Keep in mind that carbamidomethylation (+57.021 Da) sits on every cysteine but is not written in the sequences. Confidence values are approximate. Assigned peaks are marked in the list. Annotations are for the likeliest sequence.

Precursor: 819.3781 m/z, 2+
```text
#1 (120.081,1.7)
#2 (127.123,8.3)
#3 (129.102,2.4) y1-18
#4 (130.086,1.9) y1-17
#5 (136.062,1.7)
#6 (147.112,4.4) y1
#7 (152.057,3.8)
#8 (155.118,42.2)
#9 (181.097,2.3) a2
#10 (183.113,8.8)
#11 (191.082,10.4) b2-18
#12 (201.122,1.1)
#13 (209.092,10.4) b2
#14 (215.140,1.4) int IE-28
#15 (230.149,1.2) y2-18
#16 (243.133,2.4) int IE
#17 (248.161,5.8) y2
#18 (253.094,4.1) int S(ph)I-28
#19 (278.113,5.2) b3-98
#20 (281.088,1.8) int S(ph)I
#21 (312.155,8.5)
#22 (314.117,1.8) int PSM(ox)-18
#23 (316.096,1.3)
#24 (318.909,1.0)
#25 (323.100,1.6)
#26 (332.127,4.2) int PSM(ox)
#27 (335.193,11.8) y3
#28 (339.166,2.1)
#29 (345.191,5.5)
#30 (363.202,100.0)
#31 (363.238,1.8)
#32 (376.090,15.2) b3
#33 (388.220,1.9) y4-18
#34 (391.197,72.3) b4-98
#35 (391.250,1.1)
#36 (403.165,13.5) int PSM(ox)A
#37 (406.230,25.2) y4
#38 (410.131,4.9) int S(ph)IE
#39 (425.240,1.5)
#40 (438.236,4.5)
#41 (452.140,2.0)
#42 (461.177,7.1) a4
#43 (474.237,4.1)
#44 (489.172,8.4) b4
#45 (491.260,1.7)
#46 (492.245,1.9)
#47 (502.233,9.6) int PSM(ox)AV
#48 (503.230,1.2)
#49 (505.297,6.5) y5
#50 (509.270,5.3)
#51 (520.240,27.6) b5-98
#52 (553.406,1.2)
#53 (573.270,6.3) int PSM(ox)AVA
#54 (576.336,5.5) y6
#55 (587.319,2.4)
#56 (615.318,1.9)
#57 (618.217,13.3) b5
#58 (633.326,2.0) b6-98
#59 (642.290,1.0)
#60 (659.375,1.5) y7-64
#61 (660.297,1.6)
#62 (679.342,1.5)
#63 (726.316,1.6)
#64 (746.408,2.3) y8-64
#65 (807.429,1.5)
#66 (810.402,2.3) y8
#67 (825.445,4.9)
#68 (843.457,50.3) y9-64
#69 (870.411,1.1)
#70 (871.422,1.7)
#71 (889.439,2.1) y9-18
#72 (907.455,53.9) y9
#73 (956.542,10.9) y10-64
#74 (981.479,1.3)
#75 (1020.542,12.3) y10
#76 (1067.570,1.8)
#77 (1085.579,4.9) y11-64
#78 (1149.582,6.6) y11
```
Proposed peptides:
- (pyro)-QPS(ph)IELPSM(ox)AVASTK (confident, 99%)
Calculated mass: 1636.7419 Da
Mass error: -0.2 ppm
Matched intensity: 65%
Bonds covered: 12 of 14
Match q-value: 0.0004
Source protein: Lymphocyte-specific protein 1 (Lsp1, P19973)
Location: 241-255
Organism: Mus musculus
Order taken from the database: Q1-P2, S8-M9

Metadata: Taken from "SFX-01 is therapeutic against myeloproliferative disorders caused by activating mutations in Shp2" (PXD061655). organism=Mus musculus. The sample: material: CD11b+ myeloid bone marrow cells; genotype: Ptpn11 D61G heterozygous; time: 2 h; medium: serum-free medium; extract: TiO2-enriched phosphopeptides. The digesting enzyme was trypsin. For these measurements the instrument was Q Exactive.